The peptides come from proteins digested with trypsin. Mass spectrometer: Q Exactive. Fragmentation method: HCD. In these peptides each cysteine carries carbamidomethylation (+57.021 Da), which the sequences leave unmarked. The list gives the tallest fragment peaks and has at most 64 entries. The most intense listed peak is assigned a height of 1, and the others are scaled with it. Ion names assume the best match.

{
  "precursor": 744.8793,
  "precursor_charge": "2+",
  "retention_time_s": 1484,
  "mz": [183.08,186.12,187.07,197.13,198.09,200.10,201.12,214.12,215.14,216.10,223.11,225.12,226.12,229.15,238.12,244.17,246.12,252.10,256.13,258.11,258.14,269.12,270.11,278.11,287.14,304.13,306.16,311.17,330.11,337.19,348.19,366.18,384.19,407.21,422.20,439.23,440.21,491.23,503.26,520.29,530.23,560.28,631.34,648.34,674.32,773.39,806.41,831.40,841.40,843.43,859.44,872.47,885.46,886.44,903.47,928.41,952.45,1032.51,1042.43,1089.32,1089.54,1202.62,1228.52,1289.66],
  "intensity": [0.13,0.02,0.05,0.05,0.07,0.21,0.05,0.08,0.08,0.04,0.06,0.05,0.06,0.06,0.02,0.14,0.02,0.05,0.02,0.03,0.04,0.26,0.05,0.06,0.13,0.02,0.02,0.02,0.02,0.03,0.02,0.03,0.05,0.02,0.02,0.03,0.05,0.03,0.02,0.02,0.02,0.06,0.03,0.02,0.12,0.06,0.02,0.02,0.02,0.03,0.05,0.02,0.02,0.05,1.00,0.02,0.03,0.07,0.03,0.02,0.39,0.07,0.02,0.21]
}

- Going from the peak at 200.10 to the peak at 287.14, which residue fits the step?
  The spacing comes out at 87.04. That corresponds to serine (S), residue mass 87.03.

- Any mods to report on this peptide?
  No, there is none to report.

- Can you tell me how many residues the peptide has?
  Residue count: 14.

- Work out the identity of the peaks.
  - y2 +MR, 306.16
- y3 +T, 407.21
- y4 +L, 520.29
- y5 +Q, 648.34
- y7 +GT, 806.41
- y8 +P, 903.47
- y9 +E, 1032.51
- y10 +G, 1089.54
- y11 +I, 1202.62
- y12 +S, 1289.66
- b2 +AQ, 200.10
- b3 +S, 287.14
- b9, 841.40
- y4-NH3, 503.26
- y8-H2O, 885.46
- y8-NH3, 886.44
- b2-NH3, 183.08
- b3-H2O, 269.12
- b3-NH3, 270.11
- b5-H2O, 439.23
- b5-NH3, 440.21
- GE internal, 187.07
- LT-H2O internal, 197.13
- QS-H2O internal, 198.09
- SI internal, 201.12
- LT internal, 215.14
- QS internal, 216.10
- PGT-H2O internal, 238.12
- PGT internal, 256.13
- SIG internal, 258.14
- PGTQ internal, 384.19

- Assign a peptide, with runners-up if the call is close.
  AQSIGEPGTQLTMR (prob. 99%)